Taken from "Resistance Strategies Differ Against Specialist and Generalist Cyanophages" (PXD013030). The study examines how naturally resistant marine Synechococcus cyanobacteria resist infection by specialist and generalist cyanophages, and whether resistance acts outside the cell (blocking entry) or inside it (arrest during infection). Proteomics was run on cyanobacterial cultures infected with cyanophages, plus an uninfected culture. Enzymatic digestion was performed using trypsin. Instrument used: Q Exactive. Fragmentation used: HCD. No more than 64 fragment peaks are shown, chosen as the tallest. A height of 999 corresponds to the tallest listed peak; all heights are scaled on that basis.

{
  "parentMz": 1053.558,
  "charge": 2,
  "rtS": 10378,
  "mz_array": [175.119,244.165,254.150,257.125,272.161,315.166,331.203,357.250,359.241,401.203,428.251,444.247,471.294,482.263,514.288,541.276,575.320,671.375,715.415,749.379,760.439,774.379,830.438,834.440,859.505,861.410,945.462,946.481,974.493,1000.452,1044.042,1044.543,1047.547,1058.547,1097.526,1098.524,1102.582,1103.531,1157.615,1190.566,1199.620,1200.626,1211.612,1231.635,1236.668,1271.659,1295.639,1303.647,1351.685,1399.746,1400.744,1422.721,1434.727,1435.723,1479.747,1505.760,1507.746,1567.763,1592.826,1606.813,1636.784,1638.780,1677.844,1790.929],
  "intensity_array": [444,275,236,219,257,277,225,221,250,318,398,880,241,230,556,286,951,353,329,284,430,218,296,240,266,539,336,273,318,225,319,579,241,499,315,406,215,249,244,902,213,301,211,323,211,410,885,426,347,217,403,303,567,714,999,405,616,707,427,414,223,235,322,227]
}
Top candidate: ITGLELGADDYVVK[Carbamidomethyl]PFSPK 90%
Formula: C97H152N22O30
Share of listed intensity explained: 27%
Backbone bonds with an ion: 12 of 18
Assigned peaks:
y13	1479.75
y5	575.32
p-H2O++	1044.54
b5	514.29
y6	760.44
y14	1592.83
y11	1351.69
internal TGLE	401.20
y12	1422.72
y2	244.17
y17++	946.48
y7	859.51
b3	272.16
b3-H2O	254.15
y3	331.20
y10	1236.67